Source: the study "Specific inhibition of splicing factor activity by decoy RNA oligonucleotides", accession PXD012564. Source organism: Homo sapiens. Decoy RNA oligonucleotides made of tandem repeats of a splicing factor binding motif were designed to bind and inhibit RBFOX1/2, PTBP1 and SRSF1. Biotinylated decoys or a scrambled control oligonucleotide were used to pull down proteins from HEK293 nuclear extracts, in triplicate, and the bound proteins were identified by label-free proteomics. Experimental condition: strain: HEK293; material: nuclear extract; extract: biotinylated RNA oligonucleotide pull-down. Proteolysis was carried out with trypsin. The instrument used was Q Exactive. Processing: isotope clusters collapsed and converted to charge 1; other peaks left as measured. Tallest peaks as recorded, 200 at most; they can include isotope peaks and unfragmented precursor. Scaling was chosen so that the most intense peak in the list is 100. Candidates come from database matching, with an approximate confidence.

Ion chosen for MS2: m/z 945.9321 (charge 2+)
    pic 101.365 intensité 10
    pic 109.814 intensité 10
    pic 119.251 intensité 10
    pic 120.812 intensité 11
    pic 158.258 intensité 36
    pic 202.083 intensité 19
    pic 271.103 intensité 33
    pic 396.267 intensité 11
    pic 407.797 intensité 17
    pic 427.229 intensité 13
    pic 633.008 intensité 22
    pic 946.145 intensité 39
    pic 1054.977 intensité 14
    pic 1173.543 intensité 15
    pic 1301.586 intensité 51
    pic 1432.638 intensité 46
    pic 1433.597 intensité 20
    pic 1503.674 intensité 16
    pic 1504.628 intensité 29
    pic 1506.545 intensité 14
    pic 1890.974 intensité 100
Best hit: NSSVAMGASLSC(+57.02)SEYSLK (0.90)
Mods: carbamidomethylation on C12 | Elemental formula: C77H127N21O30S2 | Precursor mass error: -0.1 ppm | Share of listed intensity explained: 34% | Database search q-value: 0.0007 | From protein: Copper homeostasis protein cutC homolog (CUTC, Q9NTM9) | Position in protein: 237-254 | Measured neutral mass: 1889.850 Da | Residues whose order the peaks leave open: N1-S2, S3-V4, G7-A8, S9-K18
Fragment matches: 1173.543 [y10], 1301.586 [y12 +GA], 1432.638 [y13 +M], 1503.674 [y14 +A], 202.083 [b2 +NS], 271.103 [b3-H2O]